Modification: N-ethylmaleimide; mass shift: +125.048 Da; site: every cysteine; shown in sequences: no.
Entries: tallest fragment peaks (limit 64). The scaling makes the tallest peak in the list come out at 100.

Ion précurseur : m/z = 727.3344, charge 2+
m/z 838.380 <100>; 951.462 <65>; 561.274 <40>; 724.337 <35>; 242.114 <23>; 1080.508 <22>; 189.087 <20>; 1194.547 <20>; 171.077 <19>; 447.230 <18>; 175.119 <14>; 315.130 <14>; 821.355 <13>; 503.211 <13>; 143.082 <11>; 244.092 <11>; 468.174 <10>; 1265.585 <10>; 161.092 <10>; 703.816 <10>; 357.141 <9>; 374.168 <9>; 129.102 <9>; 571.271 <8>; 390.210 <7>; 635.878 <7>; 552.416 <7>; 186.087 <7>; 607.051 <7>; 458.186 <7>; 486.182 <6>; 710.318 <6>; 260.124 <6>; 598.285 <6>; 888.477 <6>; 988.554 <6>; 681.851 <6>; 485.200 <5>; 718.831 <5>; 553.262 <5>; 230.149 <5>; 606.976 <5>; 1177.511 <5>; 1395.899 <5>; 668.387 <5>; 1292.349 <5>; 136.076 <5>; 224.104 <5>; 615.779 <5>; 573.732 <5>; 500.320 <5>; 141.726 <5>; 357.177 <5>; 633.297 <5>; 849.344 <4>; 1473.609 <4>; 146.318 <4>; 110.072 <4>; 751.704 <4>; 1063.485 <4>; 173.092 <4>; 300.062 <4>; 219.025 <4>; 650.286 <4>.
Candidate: STANELNYNGSQR
Confidence in the match: 99%
Molecular formula: C58H92N20O24
Precursor mass error: -3.5 ppm
Cleavages seen: 10 of 12
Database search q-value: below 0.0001
Order not shown by the fragments: S1-T2, S11-Q12
What each peak is:
| m/z | ion |
|---|---|
| 136.076 | Y immonium |
| 161.092 | a2 |
| 171.077 | b2-H2O |
| 173.092 | TA internal |
| 175.119 | y1 |
| 186.087 | AN internal |
| 189.087 | b2 |
| 242.114 | b3-H2O |
| 244.092 | NE internal |
| 260.124 | b3 |
| 315.130 | ANE internal |
| 357.141 | b4-NH3 |
| 357.177 | NEL internal |
| 374.168 | b4 |
| 390.210 | y3 |
| 447.230 | y4 |
| 485.200 | b5-H2O |
| 486.182 | b5-NH3 |
| 503.211 | b5 |
| 561.274 | y5 |
| 598.285 | b6-H2O |
| 633.297 | y11²⁺ |
| 724.337 | y6 |
| 821.355 | y7-NH3 |
| 838.380 | y7 |
| 951.462 | y8 |
| 1063.485 | y9-NH3 |
| 1080.508 | y9 |
| 1194.547 | y10 |
| 1265.585 | y11 |

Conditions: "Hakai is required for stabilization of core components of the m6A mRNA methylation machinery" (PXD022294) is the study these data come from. Material from Drosophila melanogaster was analysed. The proteins were cleaved with trypsin. Which instrument and fragmentation? Q Exactive Plus and HCD.